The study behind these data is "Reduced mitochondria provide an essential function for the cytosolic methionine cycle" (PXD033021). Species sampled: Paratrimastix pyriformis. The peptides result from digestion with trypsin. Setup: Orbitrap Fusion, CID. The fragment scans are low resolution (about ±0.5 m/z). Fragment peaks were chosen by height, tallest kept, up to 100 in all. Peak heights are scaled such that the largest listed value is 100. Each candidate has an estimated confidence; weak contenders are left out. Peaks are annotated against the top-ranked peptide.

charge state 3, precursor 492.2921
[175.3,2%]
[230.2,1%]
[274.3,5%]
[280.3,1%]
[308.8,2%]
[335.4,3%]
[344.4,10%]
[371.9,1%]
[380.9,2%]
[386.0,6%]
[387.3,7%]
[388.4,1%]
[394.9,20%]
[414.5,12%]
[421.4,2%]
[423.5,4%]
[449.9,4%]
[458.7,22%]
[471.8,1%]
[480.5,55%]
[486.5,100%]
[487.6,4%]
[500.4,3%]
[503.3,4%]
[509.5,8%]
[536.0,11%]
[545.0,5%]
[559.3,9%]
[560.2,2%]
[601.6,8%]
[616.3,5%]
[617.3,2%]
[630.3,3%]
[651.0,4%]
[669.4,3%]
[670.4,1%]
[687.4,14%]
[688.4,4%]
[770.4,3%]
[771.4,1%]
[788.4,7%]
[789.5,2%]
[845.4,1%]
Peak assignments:
* 274.3 = y2 +VR
* 387.3 = y3 +L
* 559.3 = y5 +TA
* 630.3 = y6 +A
* 344.4 = y7++ +G
* 394.9 = y8++ +T
* 503.3 = b2 +[TMT6plex]-LC[Carbamidomethyl]
* 616.3 = b3 +L
* 423.5 = b6++ +ATG
* 458.7 = b7++ +A
* 509.5 = b8++ +T
* 545.0 = b9++ +A
* 601.6 = b10++ +L
* 651.0 = b11++ +V
* 414.5 = b6-H2O++
* 449.9 = b7-H2O++
* 500.4 = b8-H2O++
* 536.0 = b9-H2O++
* 687.4 = y7 or b4
* 486.5 = precursor-H2O+++
* 388.4 = y3 M+1
* 560.2 = y5 M+1
* 617.3 = b3 M+1
Best match: [TMT6plex]-LC[Carbamidomethyl]LATGATALVR
Match confidence: 0.99
Alternatives: none close
PTMs: a TMT 6/10/11-plex tag on the N-terminus and carbamidomethylation on C2
Molecular formula: C61[13C]4H116N17[15N]O18S
Error: +0.3 ppm
Backbone bonds with an ion: 10 of 11
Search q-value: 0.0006
Protein's organism: Paratrimastix pyriformis
Stretches of unproven order: L1-C2